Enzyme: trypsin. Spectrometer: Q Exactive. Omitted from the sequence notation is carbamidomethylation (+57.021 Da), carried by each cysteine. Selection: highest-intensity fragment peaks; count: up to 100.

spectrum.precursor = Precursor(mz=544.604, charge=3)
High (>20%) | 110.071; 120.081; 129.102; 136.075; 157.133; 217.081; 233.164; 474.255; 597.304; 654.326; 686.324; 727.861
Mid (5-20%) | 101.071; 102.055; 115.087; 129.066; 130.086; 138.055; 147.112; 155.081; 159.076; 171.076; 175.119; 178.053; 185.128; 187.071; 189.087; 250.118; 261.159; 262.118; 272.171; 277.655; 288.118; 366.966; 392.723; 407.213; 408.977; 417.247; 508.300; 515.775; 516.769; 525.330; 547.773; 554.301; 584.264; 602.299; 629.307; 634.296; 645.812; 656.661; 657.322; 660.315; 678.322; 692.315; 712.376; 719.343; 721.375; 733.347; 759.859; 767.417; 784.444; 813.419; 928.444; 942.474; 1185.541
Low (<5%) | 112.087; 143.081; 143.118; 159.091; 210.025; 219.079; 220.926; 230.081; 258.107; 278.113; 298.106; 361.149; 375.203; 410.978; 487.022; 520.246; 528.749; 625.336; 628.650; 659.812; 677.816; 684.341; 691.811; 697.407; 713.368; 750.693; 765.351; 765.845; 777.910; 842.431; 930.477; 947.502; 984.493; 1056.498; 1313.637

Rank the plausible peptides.
  LFNYM[Oxidation]YSTAPRPR [firm]

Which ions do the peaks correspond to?
imm. R-NH3 112.087; imm. F 120.081; imm. Y 136.075; y1 175.119; a2 233.164; b2 261.159; y2 272.171; b3 375.203; y7^2+ 392.723; y8^2+ 474.255; y4-NH3 508.300; y9-CH4SO^2+ 515.775; y9^2+ 547.773; y10-CH4SO^2+ 597.304; y10^2+ 629.307; y11-CH4SO^2+ 654.326; y11-NH3^2+ 677.816; y11-NH3^2+ isotope 678.322; y11^2+ 686.324; y6 697.407; y12-CH4SO^2+ 727.861; y12^2+ 759.859; y7-NH3 767.417; y7 784.444; y8-NH3 930.477; y8 947.502

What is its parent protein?
[Pyruvate dehydrogenase (acetyl-transferring)] kinase isozyme 1, mitochondrial (PDK1, Q15118, Homo sapiens), residues 331 to 343 (other genes whose proteins hold it: 1).

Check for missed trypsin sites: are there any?
No site was missed.

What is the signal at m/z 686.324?
At m/z 686.324 the ion is y11^2+, which denotes the last 11 residues (NYMYSTAPRPR), charge 2+.